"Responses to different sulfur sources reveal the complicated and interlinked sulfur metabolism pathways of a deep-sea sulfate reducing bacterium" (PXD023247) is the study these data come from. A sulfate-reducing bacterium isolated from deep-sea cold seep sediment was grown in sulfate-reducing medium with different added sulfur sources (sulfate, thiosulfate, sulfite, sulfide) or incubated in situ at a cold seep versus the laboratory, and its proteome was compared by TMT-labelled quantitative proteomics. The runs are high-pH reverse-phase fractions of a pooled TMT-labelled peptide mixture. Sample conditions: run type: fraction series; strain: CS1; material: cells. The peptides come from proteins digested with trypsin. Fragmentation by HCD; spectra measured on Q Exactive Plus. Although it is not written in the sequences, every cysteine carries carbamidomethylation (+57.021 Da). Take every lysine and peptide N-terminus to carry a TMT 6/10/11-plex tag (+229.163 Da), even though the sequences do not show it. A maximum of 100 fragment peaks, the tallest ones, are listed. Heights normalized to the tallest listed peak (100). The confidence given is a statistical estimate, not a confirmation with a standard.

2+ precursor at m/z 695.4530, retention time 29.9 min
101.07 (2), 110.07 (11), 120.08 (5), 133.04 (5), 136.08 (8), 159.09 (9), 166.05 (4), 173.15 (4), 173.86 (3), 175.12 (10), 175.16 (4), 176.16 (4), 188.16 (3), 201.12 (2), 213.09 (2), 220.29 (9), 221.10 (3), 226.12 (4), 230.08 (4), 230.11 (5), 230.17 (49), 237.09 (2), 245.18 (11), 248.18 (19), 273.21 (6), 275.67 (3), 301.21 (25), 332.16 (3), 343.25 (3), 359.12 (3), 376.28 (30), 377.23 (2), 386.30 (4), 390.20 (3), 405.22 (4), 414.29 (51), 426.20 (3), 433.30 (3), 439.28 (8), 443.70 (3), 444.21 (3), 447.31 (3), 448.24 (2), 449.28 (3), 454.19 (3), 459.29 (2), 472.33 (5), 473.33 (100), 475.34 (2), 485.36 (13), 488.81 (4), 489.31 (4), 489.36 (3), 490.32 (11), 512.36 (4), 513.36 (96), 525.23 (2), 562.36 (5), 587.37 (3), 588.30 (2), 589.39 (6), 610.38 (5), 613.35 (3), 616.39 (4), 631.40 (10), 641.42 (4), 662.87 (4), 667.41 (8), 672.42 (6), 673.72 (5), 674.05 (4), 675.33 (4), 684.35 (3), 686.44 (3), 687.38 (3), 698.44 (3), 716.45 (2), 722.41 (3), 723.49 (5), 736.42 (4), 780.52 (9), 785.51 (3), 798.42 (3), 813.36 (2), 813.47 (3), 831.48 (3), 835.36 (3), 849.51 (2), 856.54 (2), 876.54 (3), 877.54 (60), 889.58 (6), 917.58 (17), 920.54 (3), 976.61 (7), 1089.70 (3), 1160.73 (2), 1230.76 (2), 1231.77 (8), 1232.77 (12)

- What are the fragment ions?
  {"110.07": "H immonium", "230.17": "intact tag", "273.21": "a1", "301.21": "b1", "376.28": "y1", "386.30": "a2", "405.22": "internal PLGH", "414.29": "b2", "439.28": "y6^2", "459.29": "b7^2", "473.33": "y2", "485.36": "a3", "488.81": "y7^2", "489.31": "y7^2 isotope", "513.36": "b3", "610.38": "y3", "667.41": "y4", "686.44": "p-H2O^2", "723.49": "b5", "780.52": "b6", "877.54": "y6", "889.58": "a7", "917.58": "b7", "976.61": "y7", "1089.70": "y8"}

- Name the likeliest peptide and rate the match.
  1. ALVPLGHPK [0.99]

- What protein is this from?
  Nitroreductase family protein (E8L03_03980, A0ABX6NC07), residues 142 to 150; the same sequence is also encoded elsewhere (other genes: 1).

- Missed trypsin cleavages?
  Zero missed sites.